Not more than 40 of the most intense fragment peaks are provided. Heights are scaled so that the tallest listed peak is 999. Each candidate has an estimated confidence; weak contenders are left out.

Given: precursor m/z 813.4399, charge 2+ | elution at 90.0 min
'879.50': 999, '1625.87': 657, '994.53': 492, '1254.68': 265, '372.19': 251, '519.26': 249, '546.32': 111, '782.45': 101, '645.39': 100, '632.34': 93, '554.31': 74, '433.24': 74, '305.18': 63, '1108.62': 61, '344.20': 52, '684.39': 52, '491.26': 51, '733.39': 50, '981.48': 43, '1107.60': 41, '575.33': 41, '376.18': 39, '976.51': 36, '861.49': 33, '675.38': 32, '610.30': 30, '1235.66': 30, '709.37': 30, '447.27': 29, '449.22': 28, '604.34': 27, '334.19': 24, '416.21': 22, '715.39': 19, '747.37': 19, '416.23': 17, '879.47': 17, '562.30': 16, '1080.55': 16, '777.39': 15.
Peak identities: 305.18 (y3+), 334.19 (internal PHV), 344.20 (a3+), 372.19 (b3+), 376.18 (internal FID), 416.21 (y4-NH3+), 433.24 (y4+), 447.27 (internal PHVL), 449.22 (internal DPHV), 491.26 (a4+), 519.26 (b4+), 546.32 (y5+), 554.31 (y10++), 575.33 (internal PHVLQ), 604.34 (a5+), 632.34 (b5+), 645.39 (y6+), 675.38 (y12-H2O++), 684.39 (y12++), 747.37 (b6+), 782.45 (y7+), 861.49 (y8-H2O+), 879.50 (y8+), 976.51 (y9-H2O+), 981.48 (b8+), 994.53 (y9+), 1080.55 (b9+), 1107.60 (y10+), 1254.68 (y11+), 1625.87 (precursor+)
Sequence: [Gln->pyro-Glu]-QFIFIDPHVLQSAK [99%]
Molecular formula: C78H116N18O20
Calculated monoisotopic mass: 1624.8613 Da
Precursor error: +2.4 ppm
Bonds covered: 10 of 13
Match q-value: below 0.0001
Observed mass: 1624.865 Da

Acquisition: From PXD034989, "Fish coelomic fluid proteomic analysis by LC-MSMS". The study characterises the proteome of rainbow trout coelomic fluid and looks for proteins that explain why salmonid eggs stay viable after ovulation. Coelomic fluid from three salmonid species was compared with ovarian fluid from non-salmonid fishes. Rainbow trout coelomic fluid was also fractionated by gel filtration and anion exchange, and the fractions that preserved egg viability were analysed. Peptides were produced with trypsin as the protease. The instrument was timsTOF Pro.